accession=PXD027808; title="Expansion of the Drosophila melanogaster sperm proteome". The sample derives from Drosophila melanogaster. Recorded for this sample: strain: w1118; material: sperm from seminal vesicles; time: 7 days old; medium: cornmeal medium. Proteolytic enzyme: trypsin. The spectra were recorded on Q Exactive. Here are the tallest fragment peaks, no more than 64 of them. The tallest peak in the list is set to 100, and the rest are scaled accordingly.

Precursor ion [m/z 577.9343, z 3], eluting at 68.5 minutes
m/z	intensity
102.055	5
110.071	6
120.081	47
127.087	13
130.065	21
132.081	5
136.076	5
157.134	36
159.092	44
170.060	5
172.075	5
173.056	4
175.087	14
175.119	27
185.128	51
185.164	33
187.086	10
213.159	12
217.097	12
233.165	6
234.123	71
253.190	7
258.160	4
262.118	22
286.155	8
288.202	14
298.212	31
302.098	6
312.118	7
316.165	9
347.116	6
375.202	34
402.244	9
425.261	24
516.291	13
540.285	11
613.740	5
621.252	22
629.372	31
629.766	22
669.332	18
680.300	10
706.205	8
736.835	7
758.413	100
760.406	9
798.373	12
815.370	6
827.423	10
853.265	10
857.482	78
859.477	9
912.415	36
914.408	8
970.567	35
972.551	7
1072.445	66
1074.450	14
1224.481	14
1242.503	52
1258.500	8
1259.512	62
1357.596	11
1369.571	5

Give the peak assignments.
175.12 = y1 | 288.20 = y2 | 425.26 = y3 | 540.29 = y4 | 669.33 = y5 | 798.37 = y6 | 912.42 = y7 | 1072.45 = y8 | 629.77 = y9^2 | 1357.60 = y10 | 262.12 = b2 | 375.20 = b3 | 621.25 = y9-17^2 | 234.12 = a2 | 102.06 = imm(E) | 110.07 = imm(H) | 120.08 = imm(F) | 159.09 = imm(W)

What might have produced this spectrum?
{"NFLVWC[Carbamidomethyl]NEEDHIR": 0.99}
Probably co-isolated: ALLVEINNLR, 2+, precursor 577.85. Ions: 185.13 = b2 | 298.21 = b3 | 402.24 = y3 | 516.29 = y4 | 629.37 = y5 | 758.41 = y6 | 857.48 = y7 | 970.57 = y8